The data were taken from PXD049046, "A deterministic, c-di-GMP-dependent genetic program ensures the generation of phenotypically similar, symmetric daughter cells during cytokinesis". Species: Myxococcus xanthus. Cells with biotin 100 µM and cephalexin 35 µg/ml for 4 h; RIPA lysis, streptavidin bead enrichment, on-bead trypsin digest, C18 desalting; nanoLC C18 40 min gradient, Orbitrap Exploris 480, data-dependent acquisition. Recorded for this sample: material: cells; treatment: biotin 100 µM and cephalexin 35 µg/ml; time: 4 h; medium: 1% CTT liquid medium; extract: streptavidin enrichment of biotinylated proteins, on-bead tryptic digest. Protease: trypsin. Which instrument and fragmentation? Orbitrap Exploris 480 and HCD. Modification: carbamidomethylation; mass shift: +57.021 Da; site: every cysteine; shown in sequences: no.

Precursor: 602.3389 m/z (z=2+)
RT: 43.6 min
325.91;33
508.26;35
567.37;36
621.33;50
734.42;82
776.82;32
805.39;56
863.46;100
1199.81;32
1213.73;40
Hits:
* GGILELLDAFR [good]
Molecular formula: C55H90N14O16
Theoretical neutral mass: 1202.6659 Da
Mass error: -2.2 ppm
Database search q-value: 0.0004
Organism: Myxococcus xanthus
Neutral mass: 1202.663 Da
Residues the ladder does not order: G1-L4, D8-R11
Annotation:
325.91;33 "unknown"
508.26;35 "y4"
567.37;36 "unknown"
621.33;50 "y5"
734.42;82 "y6"
776.82;32 "unknown"
805.39;56 "unknown"
863.46;100 "y7"
1199.81;32 "unknown"
1213.73;40 "unknown"